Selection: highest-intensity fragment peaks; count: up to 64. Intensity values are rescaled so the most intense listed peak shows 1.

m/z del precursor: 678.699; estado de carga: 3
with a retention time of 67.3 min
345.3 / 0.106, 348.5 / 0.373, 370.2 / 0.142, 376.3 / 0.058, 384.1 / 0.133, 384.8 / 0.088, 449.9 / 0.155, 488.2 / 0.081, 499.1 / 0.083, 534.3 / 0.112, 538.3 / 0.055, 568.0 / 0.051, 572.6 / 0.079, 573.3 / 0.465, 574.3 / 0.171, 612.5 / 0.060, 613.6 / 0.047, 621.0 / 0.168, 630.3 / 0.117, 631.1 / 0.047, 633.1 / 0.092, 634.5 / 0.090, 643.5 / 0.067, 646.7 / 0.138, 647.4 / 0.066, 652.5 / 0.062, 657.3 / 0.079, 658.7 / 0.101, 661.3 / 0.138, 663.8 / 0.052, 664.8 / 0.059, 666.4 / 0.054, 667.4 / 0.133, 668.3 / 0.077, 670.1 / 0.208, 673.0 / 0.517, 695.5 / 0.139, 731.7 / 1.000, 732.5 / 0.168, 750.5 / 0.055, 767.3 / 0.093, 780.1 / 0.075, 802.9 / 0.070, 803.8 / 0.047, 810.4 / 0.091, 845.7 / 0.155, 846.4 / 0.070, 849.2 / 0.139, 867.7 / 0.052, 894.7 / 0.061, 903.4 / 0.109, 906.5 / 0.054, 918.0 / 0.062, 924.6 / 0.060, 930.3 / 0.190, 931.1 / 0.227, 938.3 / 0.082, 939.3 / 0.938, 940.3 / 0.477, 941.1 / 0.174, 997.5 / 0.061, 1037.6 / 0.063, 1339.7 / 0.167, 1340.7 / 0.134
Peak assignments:
b1: 345.3
y3^2+: 348.5
b5^2+: 384.1
b6^2+: 449.9
y10^3+: 488.2
b7^2+: 499.1
b3: 573.3
b3 M+1: 574.3
b4-H2O: 612.5
b12^3+: 621.0
b4: 630.3
b4 M+1: 631.1
y8^2+: 634.5
b10-H2O^2+: 661.3
prec-H2O^3+: 673.0
y3: 695.5
y10^2+: 731.7
b5: 767.3
y11-H2O^2+: 780.1
y4: 810.4
y12^2+: 845.7
b11^2+: 849.2
y5-NH3: 906.5
b12^2+: 930.3
b7: 997.5
y6: 1037.6
b10: 1339.7
b10 M+1: 1340.7
Top hit: (+229.16)-DIDGHMVNLDK(+229.16)YR (prob. 99%)
Calculated mass: 2033.0770 Da
Bonds covered: 10 of 12
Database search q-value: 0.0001
Source protein: Phospholipid hydroperoxide glutathione peroxidase GPX4 (GPX4, P36969)
Precursor neutral mass: 2033.075 Da

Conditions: Sampled organism(s): Homo sapiens. The sample: fraction: 5. Cleavage enzyme: trypsin. MS2 spectra: CID, acquired on Orbitrap Fusion Lumos. Fragment masses are of low resolution, good to about 0.5 m/z.